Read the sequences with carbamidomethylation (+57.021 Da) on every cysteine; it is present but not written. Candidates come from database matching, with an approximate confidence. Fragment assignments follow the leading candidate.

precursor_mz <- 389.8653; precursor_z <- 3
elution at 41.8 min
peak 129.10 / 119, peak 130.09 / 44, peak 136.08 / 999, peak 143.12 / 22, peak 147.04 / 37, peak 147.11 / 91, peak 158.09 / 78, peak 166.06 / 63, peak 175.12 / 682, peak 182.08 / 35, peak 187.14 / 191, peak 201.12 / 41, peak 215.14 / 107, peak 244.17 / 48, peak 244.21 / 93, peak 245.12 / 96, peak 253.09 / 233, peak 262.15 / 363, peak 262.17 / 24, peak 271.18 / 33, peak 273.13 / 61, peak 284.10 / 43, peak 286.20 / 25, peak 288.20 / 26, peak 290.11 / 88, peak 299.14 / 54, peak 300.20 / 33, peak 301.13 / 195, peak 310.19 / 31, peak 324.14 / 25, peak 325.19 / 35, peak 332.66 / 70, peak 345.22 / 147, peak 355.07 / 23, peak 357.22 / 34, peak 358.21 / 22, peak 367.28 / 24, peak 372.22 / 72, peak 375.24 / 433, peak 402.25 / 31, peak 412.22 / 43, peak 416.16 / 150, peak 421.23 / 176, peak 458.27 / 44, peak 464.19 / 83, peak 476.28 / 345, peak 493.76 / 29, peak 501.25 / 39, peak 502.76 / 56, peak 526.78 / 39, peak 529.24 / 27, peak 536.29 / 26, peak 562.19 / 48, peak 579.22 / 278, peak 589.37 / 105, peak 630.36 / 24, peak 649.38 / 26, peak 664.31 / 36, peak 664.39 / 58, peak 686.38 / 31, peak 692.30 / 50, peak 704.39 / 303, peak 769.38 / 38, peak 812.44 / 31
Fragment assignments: 175.12: y1 +R, 262.15: y2 +S, 375.24: y3 +L, 476.28: y4 +T, 589.37: y5 +I, 704.39: y6 +D, 421.23: y7^2 +H, 502.76: y8^2 +Y, 464.19: b3 +YYH, 579.22: b4 +D, 290.11: b4^2, 692.30: b5 +I, 158.09: y1-NH3, 245.12: y2-NH3, 357.22: y3-H2O, 358.21: y3-NH3, 458.27: y4-H2O, 686.38: y6-H2O, 412.22: y7-H2O^2, 493.76: y8-H2O^2, 299.14: a2, 664.31: a5, 187.14: internal IT-CO, 201.12: internal LS, 215.14: internal IT, 253.09: internal HD, 273.13: internal YH-CO, 301.13: internal YH, 416.16: internal YHD, 529.24: internal YHDI, 136.08: Imm-Y
Putative peptide: YYHDITLSR, probability 0.99
Mods: none | Elemental formula: C53H78N14O16 | Precursor mass error: +1.8 ppm | Explained intensity: 78% | Bonds covered: 8 of 8 | Taxon: Entamoeba histolytica

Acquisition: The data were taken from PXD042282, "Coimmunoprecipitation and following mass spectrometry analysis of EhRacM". Sample origin: Entamoeba histolytica HM-1:IMSS. Recorded for this sample: strain: HM-1:IMSS; material: trophozoites; genotype: HA-EhRacM overexpression; treatment: DSP crosslinking; medium: BIS medium; extract: anti-HA co-immunoprecipitation eluate. Protease for the digest: trypsin. Measured on Orbitrap Fusion Lumos.